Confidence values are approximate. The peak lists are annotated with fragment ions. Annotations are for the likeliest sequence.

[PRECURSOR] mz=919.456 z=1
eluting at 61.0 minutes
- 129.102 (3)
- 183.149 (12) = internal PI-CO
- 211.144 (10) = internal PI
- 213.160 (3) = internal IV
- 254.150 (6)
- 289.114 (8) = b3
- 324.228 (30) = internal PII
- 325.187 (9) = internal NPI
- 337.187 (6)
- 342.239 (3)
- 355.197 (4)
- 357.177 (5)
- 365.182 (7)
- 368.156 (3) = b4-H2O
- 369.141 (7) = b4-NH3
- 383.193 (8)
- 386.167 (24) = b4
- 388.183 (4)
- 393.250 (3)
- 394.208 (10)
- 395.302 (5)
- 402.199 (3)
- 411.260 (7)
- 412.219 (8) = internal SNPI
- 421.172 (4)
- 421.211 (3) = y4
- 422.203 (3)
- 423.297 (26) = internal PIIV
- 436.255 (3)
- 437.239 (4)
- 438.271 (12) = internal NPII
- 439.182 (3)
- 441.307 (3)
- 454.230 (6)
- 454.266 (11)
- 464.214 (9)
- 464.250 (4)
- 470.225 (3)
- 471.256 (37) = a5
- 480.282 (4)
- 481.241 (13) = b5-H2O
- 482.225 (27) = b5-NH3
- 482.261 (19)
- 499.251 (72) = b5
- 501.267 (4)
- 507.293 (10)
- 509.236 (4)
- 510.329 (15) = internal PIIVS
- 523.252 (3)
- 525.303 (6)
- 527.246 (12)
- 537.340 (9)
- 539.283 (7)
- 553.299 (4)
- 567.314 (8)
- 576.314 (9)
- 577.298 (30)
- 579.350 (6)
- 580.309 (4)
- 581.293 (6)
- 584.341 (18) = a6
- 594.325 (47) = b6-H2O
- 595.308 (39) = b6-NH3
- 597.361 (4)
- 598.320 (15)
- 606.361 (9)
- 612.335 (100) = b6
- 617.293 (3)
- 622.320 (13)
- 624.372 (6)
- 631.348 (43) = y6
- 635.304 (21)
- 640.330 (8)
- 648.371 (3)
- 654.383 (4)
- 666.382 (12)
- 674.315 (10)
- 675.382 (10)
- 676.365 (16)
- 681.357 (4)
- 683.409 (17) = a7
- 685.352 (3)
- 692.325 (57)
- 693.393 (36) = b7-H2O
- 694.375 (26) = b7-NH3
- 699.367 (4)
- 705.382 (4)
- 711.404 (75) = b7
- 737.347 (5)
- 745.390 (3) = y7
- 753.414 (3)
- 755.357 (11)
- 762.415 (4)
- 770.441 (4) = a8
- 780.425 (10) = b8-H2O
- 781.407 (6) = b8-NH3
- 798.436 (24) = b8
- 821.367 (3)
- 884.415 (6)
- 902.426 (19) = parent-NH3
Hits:
* SSNPIIVSC, probability 99%
Formula: C38H66N10O14S
Protein match: Small ribosomal subunit protein RACK1 (RACK1, P63244)
Location: 160-168
Taxon: Homo sapiens
Observed mass: 918.449 Da
Residues the ladder does not order: none

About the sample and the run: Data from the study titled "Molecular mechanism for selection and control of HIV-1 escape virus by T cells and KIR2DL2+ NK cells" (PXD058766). Organisms in this study: Homo sapiens and Human immunodeficiency virus 1. Undigested sample; no protease applied. The instrument was Q Exactive HF.